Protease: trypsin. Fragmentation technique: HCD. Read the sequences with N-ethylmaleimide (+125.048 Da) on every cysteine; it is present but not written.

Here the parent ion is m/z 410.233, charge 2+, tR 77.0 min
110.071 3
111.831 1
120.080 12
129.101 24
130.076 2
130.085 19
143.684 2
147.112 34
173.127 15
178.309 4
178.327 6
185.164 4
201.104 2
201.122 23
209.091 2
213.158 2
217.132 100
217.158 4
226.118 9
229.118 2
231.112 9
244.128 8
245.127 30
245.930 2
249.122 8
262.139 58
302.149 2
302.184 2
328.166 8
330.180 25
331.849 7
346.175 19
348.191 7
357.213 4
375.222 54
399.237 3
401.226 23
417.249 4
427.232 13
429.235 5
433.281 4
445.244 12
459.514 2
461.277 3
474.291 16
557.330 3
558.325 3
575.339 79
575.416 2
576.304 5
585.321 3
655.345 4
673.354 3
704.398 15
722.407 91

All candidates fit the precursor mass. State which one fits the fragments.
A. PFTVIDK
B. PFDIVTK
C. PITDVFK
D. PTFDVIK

A (PFTVIDK). b and y ions matched to peaks: 11 for A, 5 for B, 3 for C and 5 for D.

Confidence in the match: very strong
Peak identities: Imm-F = 120.080; y1-H2O = 129.101; y1-NH3 = 130.085; y1 = 147.112; TV-CO internal = 173.127; VI-CO internal = 185.164; TV internal = 201.122; VI internal = 213.158; a2 = 217.132; ID internal = 229.118; FT-H2O internal = 231.112; y2-H2O = 244.128; b2 = 245.127; FT internal = 249.122; y2 = 262.139; b3-H2O = 328.166; FTV-H2O internal = 330.180; b3 = 346.175; FTV internal = 348.191; y3-H2O = 357.213; y3 = 375.222; p-H2O(2+) = 401.226; a4 = 417.249; b4-H2O = 427.232; TVID internal = 429.235; b4 = 445.244; FTVI internal = 461.277; y4 = 474.291; y5-H2O = 557.330; b5 = 558.325; y5 = 575.339; b6-H2O = 655.345; b6 = 673.354; y6-H2O = 704.398; y6 = 722.407